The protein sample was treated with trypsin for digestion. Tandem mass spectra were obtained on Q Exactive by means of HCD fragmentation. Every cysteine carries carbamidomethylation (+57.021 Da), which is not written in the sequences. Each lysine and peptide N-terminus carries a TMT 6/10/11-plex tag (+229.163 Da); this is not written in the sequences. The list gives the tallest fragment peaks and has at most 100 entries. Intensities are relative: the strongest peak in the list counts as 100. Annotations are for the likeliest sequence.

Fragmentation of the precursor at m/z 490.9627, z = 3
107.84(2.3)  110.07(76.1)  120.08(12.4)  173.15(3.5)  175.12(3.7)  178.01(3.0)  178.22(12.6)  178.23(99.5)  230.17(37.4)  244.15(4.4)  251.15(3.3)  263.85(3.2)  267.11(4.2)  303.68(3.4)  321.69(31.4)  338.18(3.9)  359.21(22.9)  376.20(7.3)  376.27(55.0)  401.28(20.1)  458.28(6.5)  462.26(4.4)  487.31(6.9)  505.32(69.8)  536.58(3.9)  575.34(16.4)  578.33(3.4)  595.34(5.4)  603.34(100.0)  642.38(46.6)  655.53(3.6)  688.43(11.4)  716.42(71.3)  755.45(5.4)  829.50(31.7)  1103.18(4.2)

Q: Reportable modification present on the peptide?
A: No modifications to list.

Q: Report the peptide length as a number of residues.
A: Length: 8 residues.

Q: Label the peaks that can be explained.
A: [(603.34, "b3"), (110.07, "imm. H"), (716.42, "b4"), (505.32, "y2"), (376.27, "y1"), (642.38, "y3"), (230.17, "tag ion"), (829.50, "b5"), (321.69, "y3²⁺"), (359.21, "b1"), (575.34, "a3"), (688.43, "a4"), (487.31, "y2-H2O"), (755.45, "y4"), (462.26, "a2"), (267.11, "internal HE"), (251.15, "internal LH")]

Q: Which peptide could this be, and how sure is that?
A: EMLLLHEK
Confidence in the match: secure

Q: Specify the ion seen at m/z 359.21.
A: m/z 359.21 is identified as b1, representing the first residue (E), charge 1+.

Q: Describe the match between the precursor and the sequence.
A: Against the calculated m/z of 490.9633, the error is -1.3 ppm.